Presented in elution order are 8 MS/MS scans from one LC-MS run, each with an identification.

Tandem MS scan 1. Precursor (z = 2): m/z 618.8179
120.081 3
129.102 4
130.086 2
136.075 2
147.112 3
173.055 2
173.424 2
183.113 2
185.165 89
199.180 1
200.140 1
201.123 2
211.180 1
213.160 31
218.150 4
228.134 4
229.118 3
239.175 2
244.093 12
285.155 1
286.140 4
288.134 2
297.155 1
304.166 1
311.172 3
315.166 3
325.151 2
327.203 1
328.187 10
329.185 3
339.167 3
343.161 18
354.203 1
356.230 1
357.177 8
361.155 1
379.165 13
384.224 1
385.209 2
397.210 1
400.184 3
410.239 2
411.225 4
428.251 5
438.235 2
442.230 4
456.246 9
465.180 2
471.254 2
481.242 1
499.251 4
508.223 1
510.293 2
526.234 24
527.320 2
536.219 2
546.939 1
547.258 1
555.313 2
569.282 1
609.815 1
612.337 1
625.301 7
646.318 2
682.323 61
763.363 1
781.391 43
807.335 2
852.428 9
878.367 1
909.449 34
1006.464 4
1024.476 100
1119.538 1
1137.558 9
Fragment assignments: 120.081 [immonium F], 129.102 [y1-H2O], 130.086 [y1-NH3], 147.112 [y1], 173.055 [internal DG], 185.165 [a2], 200.140 [y2-H2O], 201.123 [y2-NH3], 213.160 [b2], 218.150 [y2], 228.134 [internal GAV], 229.118 [internal LD], 244.093 [internal DGA], 285.155 [internal GAVG], 286.140 [internal LDG], 304.166 [internal GVF], 327.203 [internal AVGV], 328.187 [b3], 343.161 [internal DGAV], 357.177 [internal LDGA], 361.155 [y3-H2O], 379.165 [y3], 385.209 [b4], 428.251 [a5], 438.235 [b5-H2O], 456.246 [b5], 465.180 [internal GVFC[+58.0055]], 508.223 [y4-H2O], 526.234 [y4], 527.320 [a6], 555.313 [b6], 569.282 [y11++], 609.815 [p-H2O++], 612.337 [b7], 625.301 [y5], 682.323 [y6], 781.391 [y7], 852.428 [y8], 909.449 [y9], 1006.464 [y10-H2O], 1024.476 [y10], 1137.558 [y11]
Assignment: VLDGAVGVFC[+58.0055]AK
Posterior probability: 90%
Could also be: none in contention

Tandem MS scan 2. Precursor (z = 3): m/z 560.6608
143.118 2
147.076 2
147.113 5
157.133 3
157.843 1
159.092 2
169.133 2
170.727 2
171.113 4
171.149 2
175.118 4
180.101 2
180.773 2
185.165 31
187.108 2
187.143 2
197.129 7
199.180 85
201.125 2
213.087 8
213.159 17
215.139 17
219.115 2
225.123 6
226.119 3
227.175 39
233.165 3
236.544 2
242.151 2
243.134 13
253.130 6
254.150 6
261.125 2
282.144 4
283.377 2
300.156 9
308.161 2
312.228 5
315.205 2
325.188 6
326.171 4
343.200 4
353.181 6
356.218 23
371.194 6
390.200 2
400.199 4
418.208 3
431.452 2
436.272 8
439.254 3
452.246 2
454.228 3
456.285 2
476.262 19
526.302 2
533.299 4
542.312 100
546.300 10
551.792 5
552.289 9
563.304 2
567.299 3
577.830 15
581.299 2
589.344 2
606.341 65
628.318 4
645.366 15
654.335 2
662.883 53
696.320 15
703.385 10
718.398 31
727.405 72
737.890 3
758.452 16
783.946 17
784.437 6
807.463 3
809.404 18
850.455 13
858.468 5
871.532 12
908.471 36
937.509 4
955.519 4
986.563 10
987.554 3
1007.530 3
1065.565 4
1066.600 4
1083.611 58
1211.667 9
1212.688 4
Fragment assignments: 143.118 [internal LG-CO], 147.113 [y1], 171.113 [internal LG], 185.165 [internal IV-CO], 199.180 [a2], 213.087 [internal PD], 213.159 [internal IV], 215.139 [internal LE-CO], 225.123 [internal LE-H2O], 226.119 [internal GAP], 227.175 [b2], 242.151 [internal LGA], 243.134 [internal LE], 282.144 [internal ELG-H2O], 300.156 [internal ELG], 326.171 [internal PDI], 356.218 [b3], 371.194 [internal ELGA], 390.200 [y3], 436.272 [y7++], 439.254 [internal PDII], 542.312 [y9++], 546.300 [y4], 577.830 [y10++], 606.341 [y11++], 645.366 [y5], 662.883 [y12++], 718.398 [y13-H2O++], 727.405 [y13++], 758.452 [y6], 783.946 [y14++], 871.532 [y7], 986.563 [y8], 1083.611 [y9], 1211.667 [y11]
Assignment: LLELGAPDIIVRNEK
Posterior probability: 99%
Could also be: none in contention
PTMs: none
Backbone bonds with an ion: 13 of 14
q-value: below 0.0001
Order not fixed by the main ion series: N13-E14

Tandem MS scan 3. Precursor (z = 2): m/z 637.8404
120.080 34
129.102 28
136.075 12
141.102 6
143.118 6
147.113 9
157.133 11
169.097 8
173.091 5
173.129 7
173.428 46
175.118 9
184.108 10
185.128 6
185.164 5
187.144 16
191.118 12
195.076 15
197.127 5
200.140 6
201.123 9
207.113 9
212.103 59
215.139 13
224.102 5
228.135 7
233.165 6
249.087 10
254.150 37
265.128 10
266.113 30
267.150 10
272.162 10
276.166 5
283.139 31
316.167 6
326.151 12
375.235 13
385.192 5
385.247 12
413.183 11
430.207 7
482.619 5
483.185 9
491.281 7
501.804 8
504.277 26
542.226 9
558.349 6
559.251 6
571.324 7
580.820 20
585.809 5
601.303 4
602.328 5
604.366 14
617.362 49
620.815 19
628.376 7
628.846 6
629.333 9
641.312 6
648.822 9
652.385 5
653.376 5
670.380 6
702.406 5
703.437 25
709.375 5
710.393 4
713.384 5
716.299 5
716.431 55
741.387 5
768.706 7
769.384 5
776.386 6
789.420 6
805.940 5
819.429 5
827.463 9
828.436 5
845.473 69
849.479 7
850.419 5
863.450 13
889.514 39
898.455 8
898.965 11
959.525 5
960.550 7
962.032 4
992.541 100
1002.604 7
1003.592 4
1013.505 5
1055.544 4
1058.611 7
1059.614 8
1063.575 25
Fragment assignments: 120.080 [immonium F], 141.102 [internal PA-CO], 169.097 [internal PA], 173.129 [internal VT-CO], 175.118 [y1], 184.108 [a2], 195.076 [b2-NH3], 201.123 [internal VT], 212.103 [b2], 265.128 [b3-H2O], 266.113 [b3-NH3], 276.166 [y2], 283.139 [b3], 316.167 [internal PAF], 375.235 [y3], 413.183 [b4-NH3], 430.207 [b4], 504.277 [y4], 542.226 [b5-NH3], 559.251 [b5], 580.820 [y10++], 617.362 [y5], 629.333 [p-NH3++], 716.431 [y6], 827.463 [y7-H2O], 845.473 [y7], 992.541 [y8], 1063.575 [y9]
Assignment: NPAFEVLEVTR
Posterior probability: 99%
Could also be: none in contention
PTMs: none
Backbone bonds with an ion: 10 of 10
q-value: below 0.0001
From protein: Ribosomal protein L11 methyltransferase (prmA, C0CX11)
Order not fixed by the main ion series: none

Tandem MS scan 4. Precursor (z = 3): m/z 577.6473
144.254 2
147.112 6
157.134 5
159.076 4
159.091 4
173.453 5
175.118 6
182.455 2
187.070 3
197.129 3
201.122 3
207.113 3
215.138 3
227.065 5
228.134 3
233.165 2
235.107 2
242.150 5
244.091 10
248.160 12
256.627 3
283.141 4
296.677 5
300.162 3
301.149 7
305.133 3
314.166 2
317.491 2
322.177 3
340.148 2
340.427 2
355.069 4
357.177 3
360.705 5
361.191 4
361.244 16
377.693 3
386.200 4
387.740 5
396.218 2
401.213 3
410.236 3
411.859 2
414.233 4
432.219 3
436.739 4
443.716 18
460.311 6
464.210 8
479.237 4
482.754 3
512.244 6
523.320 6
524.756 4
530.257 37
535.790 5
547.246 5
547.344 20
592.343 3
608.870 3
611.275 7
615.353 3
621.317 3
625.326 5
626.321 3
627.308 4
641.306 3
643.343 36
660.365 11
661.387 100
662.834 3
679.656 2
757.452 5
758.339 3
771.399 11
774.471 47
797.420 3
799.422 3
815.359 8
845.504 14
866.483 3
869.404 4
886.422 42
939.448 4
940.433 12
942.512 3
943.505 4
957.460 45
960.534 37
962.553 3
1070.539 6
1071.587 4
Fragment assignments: 147.112 [y1], 159.076 [internal DA-CO], 187.070 [internal DA], 197.129 [internal LT-H2O], 215.138 [internal LT], 228.134 [internal IN], 242.150 [internal LQ], 244.091 [internal QD], 248.160 [y2], 256.627 [b5-H2O++], 283.141 [b3-NH3], 300.162 [b3], 301.149 [internal NSV], 322.177 [b6++], 357.177 [internal LQD], 361.244 [y3], 377.693 [b7-NH3++], 386.200 [b7++], 387.740 [y7++], 401.213 [b4], 414.233 [internal INSV], 443.716 [b8++], 460.311 [y4], 479.237 [b9++], 512.244 [b5-H2O], 530.257 [b5], 535.790 [y10-H2O++], 547.344 [y5], 592.343 [y11-H2O++], 625.326 [b6-H2O], 626.321 [b6-NH3], 627.308 [b12-H2O++], 643.343 [b6], 661.387 [y6], 757.452 [y7-NH3], 771.399 [b7], 774.471 [y7], 845.504 [y8], 869.404 [b8-NH3], 886.422 [b8], 939.448 [b9-H2O], 940.433 [b9-NH3], 942.512 [y9-H2O], 943.505 [y9-NH3], 957.460 [b9], 960.534 [y9], 1070.539 [b10]
Assignment: KGNTELQDAINSVLTK
Posterior probability: 99%
Could also be: none in contention
PTMs: none
Backbone bonds with an ion: 13 of 15
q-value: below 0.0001
From protein: Lysine transport system substrate-binding protein (ABID13_003841, A0A3E2VQ87)
Order not fixed by the main ion series: K1-N3

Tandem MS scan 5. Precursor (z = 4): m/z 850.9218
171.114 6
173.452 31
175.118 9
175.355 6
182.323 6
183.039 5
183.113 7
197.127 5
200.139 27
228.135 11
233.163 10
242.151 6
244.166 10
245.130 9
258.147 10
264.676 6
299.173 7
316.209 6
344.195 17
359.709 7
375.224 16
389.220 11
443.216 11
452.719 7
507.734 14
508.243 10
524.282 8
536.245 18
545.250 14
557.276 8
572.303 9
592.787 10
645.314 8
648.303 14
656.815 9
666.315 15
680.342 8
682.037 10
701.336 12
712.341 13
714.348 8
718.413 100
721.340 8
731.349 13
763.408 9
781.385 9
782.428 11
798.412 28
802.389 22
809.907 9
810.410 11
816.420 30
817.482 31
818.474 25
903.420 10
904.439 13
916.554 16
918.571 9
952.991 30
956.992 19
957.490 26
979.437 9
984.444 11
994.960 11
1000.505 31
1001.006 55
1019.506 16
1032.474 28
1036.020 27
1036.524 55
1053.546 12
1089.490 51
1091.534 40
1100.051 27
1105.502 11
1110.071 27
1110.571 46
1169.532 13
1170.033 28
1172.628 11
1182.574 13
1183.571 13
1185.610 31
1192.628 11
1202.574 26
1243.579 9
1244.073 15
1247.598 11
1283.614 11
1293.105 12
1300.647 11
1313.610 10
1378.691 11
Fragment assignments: 258.147 [y2-H2O], 299.173 [internal GIQ], 344.195 [internal VPF], 359.709 [y6++], 375.224 [y3], 443.216 [b10-H2O++], 507.734 [b11-H2O++], 536.245 [b12-H2O++], 545.250 [b12++], 557.276 [b6], 592.787 [b13-H2O++], 656.815 [b14-H2O++], 701.336 [b15++], 718.413 [y6], 731.349 [b8], 782.428 [y14++], 802.389 [b9], 817.482 [y7], 903.420 [b10], 916.554 [y8], 956.992 [y17++], 957.490 [y17++ isotope], 1000.505 [y18++], 1001.006 [y18++ isotope], 1032.474 [b11], 1036.020 [y19++], 1036.524 [y19++ isotope], 1089.490 [b12], 1091.534 [y20-NH3++], 1100.051 [y20++], 1169.532 [b24++], 1170.033 [b24++ isotope], 1202.574 [b13], 1283.614 [b26-H2O++], 1313.610 [b14-NH3]
Assignment: GRGNTASSATEGIQASYDAGKADEFVVPFVVEK
Posterior probability: 99%
Could also be: none in contention
PTMs: none
Backbone bonds with an ion: 16 of 32
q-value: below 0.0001
From protein: 2,3-bisphosphoglycerate-independent phosphoglycerate mutase (gpmI, A0A3E2VEK9)
Order not fixed by the main ion series: G1-A6, Y17-A19, G20-E24, P28-V30, V31-K33

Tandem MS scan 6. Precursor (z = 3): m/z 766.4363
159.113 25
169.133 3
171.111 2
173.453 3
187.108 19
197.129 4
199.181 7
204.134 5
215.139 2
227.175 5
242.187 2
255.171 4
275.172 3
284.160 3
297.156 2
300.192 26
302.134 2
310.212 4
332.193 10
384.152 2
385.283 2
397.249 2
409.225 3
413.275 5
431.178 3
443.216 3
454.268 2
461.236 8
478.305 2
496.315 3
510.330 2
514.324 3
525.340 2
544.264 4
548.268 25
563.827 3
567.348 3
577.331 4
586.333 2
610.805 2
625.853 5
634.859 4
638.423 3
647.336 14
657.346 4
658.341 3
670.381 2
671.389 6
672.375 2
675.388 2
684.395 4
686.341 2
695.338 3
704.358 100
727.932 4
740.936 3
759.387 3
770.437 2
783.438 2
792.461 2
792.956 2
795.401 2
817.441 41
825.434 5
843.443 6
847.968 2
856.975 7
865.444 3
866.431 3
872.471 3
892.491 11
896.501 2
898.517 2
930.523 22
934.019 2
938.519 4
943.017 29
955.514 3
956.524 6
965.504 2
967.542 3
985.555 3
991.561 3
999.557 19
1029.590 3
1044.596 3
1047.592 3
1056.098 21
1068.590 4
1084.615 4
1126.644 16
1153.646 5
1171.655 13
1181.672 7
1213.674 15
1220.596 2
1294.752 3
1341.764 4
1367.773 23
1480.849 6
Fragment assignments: 159.113 [a2], 169.133 [internal PV-CO], 171.111 [internal LG], 187.108 [b2], 197.129 [internal PV], 199.181 [internal LL-CO], 204.134 [y2], 215.139 [internal LT], 227.175 [internal LL], 242.187 [internal LK], 275.172 [y3], 284.160 [internal SPV], 300.192 [b3], 302.134 [internal TAE], 310.212 [internal PVI], 332.193 [y4], 385.283 [a4], 409.225 [y9++], 413.275 [b4], 431.178 [internal TAEE], 443.216 [internal AEEL], 461.236 [y5], 496.315 [b5-H2O], 514.324 [b5], 548.268 [y6], 563.827 [y12++], 567.348 [b6-H2O], 577.331 [b11-H2O++], 586.333 [b11++], 625.853 [b12-H2O++], 634.859 [b12++], 647.336 [y7], 671.389 [y14++], 675.388 [b13-H2O++], 684.395 [b13++], 686.341 [y8-H2O], 704.358 [y8], 727.932 [y15++], 740.936 [b14++], 783.438 [y16-H2O++], 792.461 [y16++], 792.956 [y16++ isotope], 817.441 [y9], 825.434 [b8-H2O], 843.443 [b8], 847.968 [y17-H2O++], 856.975 [y17++], 892.491 [y18++], 930.523 [y10], 934.019 [y19-H2O++], 938.519 [b9-H2O], 943.017 [y19++], 956.524 [b9], 999.557 [y20++], 1029.590 [y11], 1047.592 [b21++], 1056.098 [y21++], 1084.615 [b10], 1126.644 [y12], 1153.646 [b11-H2O], 1171.655 [b11], 1213.674 [y13], 1341.764 [y14], 1367.773 [b13], 1480.849 [b14]
Assignment: SVLLTAEELKSPVILGVSEGAGK
Posterior probability: 99%
Could also be: none in contention
PTMs: none
Backbone bonds with an ion: 20 of 22
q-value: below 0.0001
Order not fixed by the main ion series: S1-V2, G22-K23

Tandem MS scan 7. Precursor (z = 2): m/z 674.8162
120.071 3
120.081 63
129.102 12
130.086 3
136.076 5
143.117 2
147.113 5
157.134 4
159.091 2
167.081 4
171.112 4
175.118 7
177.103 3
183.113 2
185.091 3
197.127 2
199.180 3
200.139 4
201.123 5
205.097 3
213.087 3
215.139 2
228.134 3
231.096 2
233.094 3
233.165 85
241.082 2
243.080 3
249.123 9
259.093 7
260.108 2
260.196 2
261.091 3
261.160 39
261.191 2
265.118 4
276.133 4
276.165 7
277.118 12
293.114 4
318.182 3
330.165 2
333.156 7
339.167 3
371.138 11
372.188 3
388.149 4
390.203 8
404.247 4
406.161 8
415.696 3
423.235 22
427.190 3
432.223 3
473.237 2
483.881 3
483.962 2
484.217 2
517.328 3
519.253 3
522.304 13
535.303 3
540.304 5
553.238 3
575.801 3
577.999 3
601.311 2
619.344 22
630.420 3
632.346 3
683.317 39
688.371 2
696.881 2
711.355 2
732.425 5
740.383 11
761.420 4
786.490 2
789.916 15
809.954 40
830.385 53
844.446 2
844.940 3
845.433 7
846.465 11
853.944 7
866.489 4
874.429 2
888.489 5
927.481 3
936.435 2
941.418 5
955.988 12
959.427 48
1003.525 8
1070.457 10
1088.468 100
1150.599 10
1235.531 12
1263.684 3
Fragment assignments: 120.081 [immonium F], 175.118 [y1], 231.096 [internal EE-CO], 233.094 [internal C[+58.0055]V-CO], 233.165 [a2], 241.082 [internal EE-H2O], 249.123 [internal FT], 259.093 [internal EE], 261.091 [internal C[+58.0055]V], 261.160 [b2], 276.165 [y2], 277.118 [internal FE], 333.156 [y5-H2O++], 372.188 [b3-H2O], 388.149 [internal FEE-H2O], 390.203 [b3], 406.161 [internal FEE], 415.696 [y6++], 423.235 [y3], 522.304 [y4], 683.317 [y5], 830.385 [y6], 941.418 [y7-H2O], 959.427 [y7], 1070.457 [y8-H2O], 1088.468 [y8], 1235.531 [y9]
Assignment: LFEEFC[+58.0055]VFTR
Posterior probability: 90%
Could also be: none in contention
From protein: Glutamine synthetase (ABID13_004018, A0AA41FC75)
Apparently also in the isolation window: IGFQVSELFDEELLKEK/3 at m/z 675.36, with 147.113 [y1], 171.112 [b2], 318.182 [b3], 404.247 [y3], 630.420 [y5], 1003.525 [y8], 1150.599 [y9], 1263.684 [y10]

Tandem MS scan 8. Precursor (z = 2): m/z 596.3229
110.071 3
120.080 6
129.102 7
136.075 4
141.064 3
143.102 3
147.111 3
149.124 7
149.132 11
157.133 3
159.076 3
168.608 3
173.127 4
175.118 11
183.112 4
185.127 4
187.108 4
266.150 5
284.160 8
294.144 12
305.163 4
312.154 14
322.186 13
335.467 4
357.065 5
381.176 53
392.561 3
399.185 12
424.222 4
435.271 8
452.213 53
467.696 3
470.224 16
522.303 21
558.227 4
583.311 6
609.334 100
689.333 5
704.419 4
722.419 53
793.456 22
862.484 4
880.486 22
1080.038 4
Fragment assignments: 120.080 [immonium F], 141.064 [internal SA-H2O], 157.133 [internal AI-CO], 159.076 [internal SA], 175.118 [y1], 185.127 [internal AI], 284.160 [a3], 294.144 [b3-H2O], 305.163 [y2-NH3], 312.154 [b3], 322.186 [y2], 381.176 [b4-H2O], 399.185 [b4], 435.271 [y3], 452.213 [b5-H2O], 470.224 [b5], 522.303 [y4], 583.311 [b6], 609.334 [y5], 722.419 [y6], 793.456 [y7], 862.484 [y8-H2O], 880.486 [y8]
Assignment: (-17.03)-QSISAISSIFR
Posterior probability: 99%
Could also be: none in contention
PTMs: cyclisation to pyroglutamate on the N-terminus
Backbone bonds with an ion: 8 of 10
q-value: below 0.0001
From protein: Acetolactate synthase small subunit (ilvN, C0D3T8)
Order not fixed by the main ion series: Q1-I3

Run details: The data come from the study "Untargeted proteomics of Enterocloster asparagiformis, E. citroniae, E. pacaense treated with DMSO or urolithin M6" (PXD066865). Anaerobic cultures treated 4 h with 50 µM urolithin M6 or DMSO; cells pelleted, PBS-washed, sonicated in Tris/NaCl lysis buffer with protease inhibitors; soluble proteins analysed by untargeted LC-MS/MS on an Orbitrap Fusion. The sample: material: cell lysate; treatment: vehicle (DMSO); time: 4 h. The protease used was trypsin. The measurements were made on Orbitrap Fusion.